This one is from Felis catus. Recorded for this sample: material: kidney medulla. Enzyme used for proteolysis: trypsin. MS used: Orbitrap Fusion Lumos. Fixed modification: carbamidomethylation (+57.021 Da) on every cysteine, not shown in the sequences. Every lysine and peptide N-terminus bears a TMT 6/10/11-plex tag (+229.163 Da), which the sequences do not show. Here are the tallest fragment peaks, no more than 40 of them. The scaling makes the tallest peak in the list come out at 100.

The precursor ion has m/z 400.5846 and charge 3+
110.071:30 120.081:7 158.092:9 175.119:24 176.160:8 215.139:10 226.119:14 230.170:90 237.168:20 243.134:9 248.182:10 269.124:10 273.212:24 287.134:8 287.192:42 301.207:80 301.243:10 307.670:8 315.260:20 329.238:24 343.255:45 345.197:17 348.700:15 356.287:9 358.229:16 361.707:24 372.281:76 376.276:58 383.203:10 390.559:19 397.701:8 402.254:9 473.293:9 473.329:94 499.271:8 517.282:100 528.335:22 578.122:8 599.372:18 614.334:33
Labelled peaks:
376.276  y(1)
473.329  y(2)
237.168  y(2)^2+
301.207  b(1)
402.254  b(2)
517.282  b(3)
614.334  b(4)
499.271  b(3)-18
273.212  a(1)
230.170  tag ion
Interpretation: ATDPLPK
Assignment confidence: high
Calculated mass: 1198.7327 Da
Precursor mass error: -0.6 ppm
Explained intensity: 49%
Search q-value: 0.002
Source protein: Glycine amidinotransferase (GATM, A0ABI8A4C5)
Position in protein: 88-94
Organism: Felis catus
Order taken from the database: none